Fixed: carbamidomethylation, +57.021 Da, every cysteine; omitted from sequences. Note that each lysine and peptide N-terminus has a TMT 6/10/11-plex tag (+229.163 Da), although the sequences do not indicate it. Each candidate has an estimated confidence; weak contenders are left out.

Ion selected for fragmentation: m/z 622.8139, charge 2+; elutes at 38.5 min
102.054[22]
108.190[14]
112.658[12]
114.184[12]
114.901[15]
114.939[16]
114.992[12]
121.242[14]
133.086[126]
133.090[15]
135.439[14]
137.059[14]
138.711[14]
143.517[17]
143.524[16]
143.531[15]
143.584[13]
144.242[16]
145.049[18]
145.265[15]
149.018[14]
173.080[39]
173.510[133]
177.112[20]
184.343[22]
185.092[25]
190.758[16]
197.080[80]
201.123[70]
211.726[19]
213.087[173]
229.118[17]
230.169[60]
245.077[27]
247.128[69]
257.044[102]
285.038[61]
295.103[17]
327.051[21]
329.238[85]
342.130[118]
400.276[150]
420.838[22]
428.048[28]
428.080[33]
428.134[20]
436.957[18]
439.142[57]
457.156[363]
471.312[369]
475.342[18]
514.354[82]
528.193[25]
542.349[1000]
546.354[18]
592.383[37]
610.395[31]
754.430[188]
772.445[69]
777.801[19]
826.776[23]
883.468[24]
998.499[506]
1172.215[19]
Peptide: VAAAPDEDLD
Match probability: 0.99
Modifications: only the fixed ones; Formula: C50[13C]4H86N11[15N]O21; Theoretical neutral mass: 1243.6135 Da; Error: -0.2 ppm; Matched intensity: 69%; Backbone bonds with an ion: 7 of 9; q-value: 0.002; From protein: EKC/KEOPS complex subunit GON7 (GON7, Q9BXV9); Species: Homo sapiens; Neutral mass: 1243.613 Da; Residues whose order the peaks leave open: P5-D6, L9-D10
Identified fragments: 247.128 = y_2+; 329.238 = b_1+; 400.276 = b_2+; 471.312 = b_3+; 542.349 = b_4+; 754.430 = b_6+; 883.468 = b_7+; 998.499 = b_8+; 229.118 = y_2-H2O+; 514.354 = a_4+; 185.092 = internal PD-CO; 213.087 = internal PD; 245.077 = internal DE; 342.130 = internal PDE; 457.156 = internal PDED; 102.054 = immonium E; 230.169 = whole tag

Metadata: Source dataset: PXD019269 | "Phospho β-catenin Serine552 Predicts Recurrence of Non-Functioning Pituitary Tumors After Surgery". The sample was obtained from Homo sapiens. Phosphoproteomic comparison of non-functioning pituitary neuroendocrine tumours grouped as non-invasive/non-recurrent, invasive and recurrent, aiming to find phosphorylation markers of recurrence after surgery. Tumour lysates were pooled per subgroup, TMT 4-plex labelled, combined, fractionated into 12 fractions and each fraction run in duplicate. Experimental condition: material: pituitary tumour tissue; clinical group: non-functioning pituitary tumour; extract: TiO2 phosphopeptide enrichment; tmt channels: non-invasive/non-recurrent (126), invasive (127, 129), recurrent (130); fraction: bRPLC fraction 1. Enzymatic digestion was performed using trypsin. Which instrument and fragmentation? LTQ Orbitrap and HCD.